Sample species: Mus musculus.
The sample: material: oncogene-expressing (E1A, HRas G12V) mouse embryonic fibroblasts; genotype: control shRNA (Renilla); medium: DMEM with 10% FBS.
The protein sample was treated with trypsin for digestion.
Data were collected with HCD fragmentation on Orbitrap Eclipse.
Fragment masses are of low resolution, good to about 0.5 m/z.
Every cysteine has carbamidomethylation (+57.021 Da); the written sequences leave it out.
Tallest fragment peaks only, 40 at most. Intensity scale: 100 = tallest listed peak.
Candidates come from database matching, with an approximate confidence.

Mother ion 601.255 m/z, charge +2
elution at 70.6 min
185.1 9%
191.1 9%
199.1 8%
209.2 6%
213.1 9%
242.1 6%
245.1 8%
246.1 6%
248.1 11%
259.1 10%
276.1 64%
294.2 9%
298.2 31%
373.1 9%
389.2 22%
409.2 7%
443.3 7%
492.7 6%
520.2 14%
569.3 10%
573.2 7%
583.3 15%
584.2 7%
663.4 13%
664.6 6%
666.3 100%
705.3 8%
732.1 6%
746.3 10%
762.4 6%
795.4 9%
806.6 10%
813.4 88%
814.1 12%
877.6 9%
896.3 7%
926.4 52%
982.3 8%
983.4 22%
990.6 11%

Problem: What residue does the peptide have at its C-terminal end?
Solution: Lysine (K)

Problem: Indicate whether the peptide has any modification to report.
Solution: Nope.

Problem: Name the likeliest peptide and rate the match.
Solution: DCIFPCDFK
How sure: very strong, 99%

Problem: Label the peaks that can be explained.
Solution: y2 294.2 | y3 409.2 | y4 569.3 | y5 666.3 | y6 813.4 | y7 926.4 | b2 276.1 | b3 389.2 | y6-H2O 795.4 | b2-NH3 259.1 | a2 248.1

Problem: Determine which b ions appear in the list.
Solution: b2 and b3.

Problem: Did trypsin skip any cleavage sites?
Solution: Missed cleavages: none.